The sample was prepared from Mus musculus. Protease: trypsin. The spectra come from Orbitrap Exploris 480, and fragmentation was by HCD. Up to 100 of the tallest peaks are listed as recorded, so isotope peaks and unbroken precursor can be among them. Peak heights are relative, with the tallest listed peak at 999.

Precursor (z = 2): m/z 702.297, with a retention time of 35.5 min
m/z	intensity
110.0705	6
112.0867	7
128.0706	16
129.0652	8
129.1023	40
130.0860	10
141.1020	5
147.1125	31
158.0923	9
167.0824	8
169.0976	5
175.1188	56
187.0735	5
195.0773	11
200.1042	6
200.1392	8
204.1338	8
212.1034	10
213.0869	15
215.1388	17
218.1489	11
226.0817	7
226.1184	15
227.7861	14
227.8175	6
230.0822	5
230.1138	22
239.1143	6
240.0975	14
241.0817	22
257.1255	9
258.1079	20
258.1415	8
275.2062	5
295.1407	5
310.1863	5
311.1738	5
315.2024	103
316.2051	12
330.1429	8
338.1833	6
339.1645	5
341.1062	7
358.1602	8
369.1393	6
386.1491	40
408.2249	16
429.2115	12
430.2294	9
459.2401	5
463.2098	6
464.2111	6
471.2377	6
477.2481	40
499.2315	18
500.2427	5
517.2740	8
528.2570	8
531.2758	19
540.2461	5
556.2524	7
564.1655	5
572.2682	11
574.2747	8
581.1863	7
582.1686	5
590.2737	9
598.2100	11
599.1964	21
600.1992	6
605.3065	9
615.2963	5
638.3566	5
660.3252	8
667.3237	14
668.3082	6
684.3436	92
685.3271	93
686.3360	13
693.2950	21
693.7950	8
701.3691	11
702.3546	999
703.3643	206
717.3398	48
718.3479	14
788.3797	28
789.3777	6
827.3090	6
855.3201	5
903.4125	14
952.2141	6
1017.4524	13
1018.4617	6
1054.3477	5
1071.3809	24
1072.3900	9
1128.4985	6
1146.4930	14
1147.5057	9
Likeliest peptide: QEENDAGETDPAK (very strong, 99%)
Modified residues: none
Chemical formula: C55H86N16O27
Calculated mass: 1402.5848 Da
Cleavages seen: 11 of 12
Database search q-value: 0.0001
Protein's organism: Mus musculus
Observed mass: 1402.579 Da
Order taken from the database: Q1-E2
Fragment matches: 129.10 [y1-H2O+] | 130.09 [y1-NH3+] | 147.11 [y1+] | 200.14 [y2-H2O+] | 218.15 [y2+] | 230.11 [a2+] | 240.10 [b2-H2O+] | 241.08 [b2-NH3+] | 258.11 [b2+] | 315.20 [y3+] | 316.21 [y3+ 13C] | 369.14 [b3-H2O+] | 430.23 [y4+] | 531.28 [y5+] | 598.21 [b5-H2O+] | 599.20 [b5-NH3+] | 600.20 [b5-NH3+ 13C] | 660.33 [y6+] | 693.30 [p-H2O++] | 693.80 [p-H2O++ 13C] | 717.34 [y7+] | 718.35 [y7+ 13C] | 788.38 [y8+] | 789.38 [y8+ 13C] | 855.32 [b8-H2O+] | 903.41 [y9+] | 1017.45 [y10+] | 1018.46 [y10+ 13C] | 1071.38 [b10-H2O+] | 1072.39 [b10-H2O+ 13C] | 1146.49 [y11+] | 1147.51 [y11+ 13C]